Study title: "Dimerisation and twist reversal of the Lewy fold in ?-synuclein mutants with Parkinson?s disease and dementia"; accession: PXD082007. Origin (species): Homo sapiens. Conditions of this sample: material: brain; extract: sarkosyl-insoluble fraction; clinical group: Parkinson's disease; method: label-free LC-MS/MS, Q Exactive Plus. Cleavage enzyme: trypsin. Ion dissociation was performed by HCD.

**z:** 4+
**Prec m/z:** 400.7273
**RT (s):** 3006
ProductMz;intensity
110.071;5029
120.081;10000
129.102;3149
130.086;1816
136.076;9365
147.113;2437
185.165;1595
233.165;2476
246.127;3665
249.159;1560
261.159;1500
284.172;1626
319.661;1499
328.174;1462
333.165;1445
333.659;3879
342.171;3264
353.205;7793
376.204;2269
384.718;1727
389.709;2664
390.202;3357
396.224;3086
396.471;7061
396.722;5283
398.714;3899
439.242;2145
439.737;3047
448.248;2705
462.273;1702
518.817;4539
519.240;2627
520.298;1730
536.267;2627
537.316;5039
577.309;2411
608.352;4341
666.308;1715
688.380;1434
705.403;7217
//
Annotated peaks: y1 147.113; y4 537.316; y5 608.352; y6 705.403; y6++ 353.205; b4 536.267; b5++ 342.171; b6++ 398.714; b7++ 448.248; y1-H2O 129.102; y1-NH3 130.086; y6-NH3 688.380; b4-NH3 519.240; b5-NH3 666.308; b5-H2O++ 333.165; b5-NH3++ 333.659; b6-H2O++ 389.709; b6-NH3++ 390.202; b7-H2O++ 439.242; b7-NH3++ 439.737; parent-H2O++++ 396.224; parent-NH3++++ 396.471; internal FI-CO 233.165; internal FI 261.159; immonium H 110.071; immonium F 120.081; parent-NH3++++ 13C 396.722
Possible peptides:
* QNRHFIVPASRFK (confidence 99%)
Modifications: none | Molecular formula: C73H114N24O17 | Theoretical neutral mass: 1598.8794 Da | Protein match: Centromere protein V (CENPV, Q7Z7K6) | Residues: 181-193 | Taxon: Homo sapiens | Observed mass: 1598.880 Da | Order not fixed by the main ion series: Q1-H4, S10-F12